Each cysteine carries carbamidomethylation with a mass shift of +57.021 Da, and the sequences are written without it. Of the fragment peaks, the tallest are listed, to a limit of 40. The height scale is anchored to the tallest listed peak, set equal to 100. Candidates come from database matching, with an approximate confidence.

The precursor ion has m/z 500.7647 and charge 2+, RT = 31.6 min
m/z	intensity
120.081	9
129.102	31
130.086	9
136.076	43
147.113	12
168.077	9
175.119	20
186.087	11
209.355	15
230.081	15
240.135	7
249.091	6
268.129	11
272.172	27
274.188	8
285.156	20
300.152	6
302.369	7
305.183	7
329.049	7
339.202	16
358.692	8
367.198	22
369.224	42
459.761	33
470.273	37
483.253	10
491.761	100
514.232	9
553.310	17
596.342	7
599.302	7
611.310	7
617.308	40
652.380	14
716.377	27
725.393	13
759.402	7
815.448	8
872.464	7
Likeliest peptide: QGVVM(ox)TPPR
P(correct): 99%
PTMs: oxidation on M5 | Calculated mass: 999.5172 Da | Precursor mass error: -2.3 ppm | Share of listed intensity explained: 63% | Cleavages seen: 8 of 8 | Organism: Homo sapiens | Residues the ladder does not order: none
Matched peaks: 491.761 (parent-H2O(2+)) | 369.224 (y(3)) | 617.308 (y(5)) | 470.273 (y(4)) | 716.377 (y(6)) | 272.172 (y(2)) | 367.198 (b(4)-NH3) | 175.119 (y(1)) | 285.156 (b(3)) | 553.310 (y(5)-CH4SO) | 652.380 (y(6)-CH4SO) | 268.129 (b(3)-NH3) | 186.087 (b(2)) | 168.077 (b(2)-H2O) | 514.232 (b(5)-NH3) | 358.692 (y(6)(2+)) | 815.448 (y(7)) | 872.464 (y(8)) | 599.302 (y(5)-H2O) | 300.152 (y(5)-H2O(2+)) | 249.091 (int(M(ox)T))

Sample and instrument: Taxonomy: Homo sapiens. Digestion of the proteins employed trypsin. Acquired with HCD fragmentation.